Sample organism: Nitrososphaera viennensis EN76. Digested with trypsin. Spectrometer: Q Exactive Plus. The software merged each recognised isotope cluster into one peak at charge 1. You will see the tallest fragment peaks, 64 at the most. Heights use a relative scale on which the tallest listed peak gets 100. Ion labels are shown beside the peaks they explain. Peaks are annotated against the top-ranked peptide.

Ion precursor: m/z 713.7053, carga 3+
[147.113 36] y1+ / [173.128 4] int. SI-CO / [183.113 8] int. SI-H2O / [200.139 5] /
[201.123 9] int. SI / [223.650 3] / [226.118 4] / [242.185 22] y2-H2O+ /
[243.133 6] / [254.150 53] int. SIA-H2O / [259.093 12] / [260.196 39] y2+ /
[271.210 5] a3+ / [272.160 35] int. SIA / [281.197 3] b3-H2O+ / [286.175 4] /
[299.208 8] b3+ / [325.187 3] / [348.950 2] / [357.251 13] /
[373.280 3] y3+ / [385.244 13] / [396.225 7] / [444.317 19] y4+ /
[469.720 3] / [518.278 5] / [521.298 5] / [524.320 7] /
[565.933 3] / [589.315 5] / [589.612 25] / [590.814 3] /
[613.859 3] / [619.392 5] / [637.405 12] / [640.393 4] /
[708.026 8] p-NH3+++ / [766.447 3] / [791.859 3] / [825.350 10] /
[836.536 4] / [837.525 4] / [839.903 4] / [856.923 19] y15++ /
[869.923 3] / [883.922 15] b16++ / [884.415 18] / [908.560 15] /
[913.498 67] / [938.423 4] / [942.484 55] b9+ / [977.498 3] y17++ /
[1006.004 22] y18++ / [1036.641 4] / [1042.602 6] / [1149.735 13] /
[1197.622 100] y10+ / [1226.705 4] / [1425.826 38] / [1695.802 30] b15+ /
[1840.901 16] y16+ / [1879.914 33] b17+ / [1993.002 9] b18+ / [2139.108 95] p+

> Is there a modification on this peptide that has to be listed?
No modification to report.

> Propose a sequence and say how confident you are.
KGIQESIADERESHDALLK - almost certain

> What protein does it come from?
Putative Ferritin superfamily protein (NVIE_011780, A0A060HPF4), residues 81 to 99.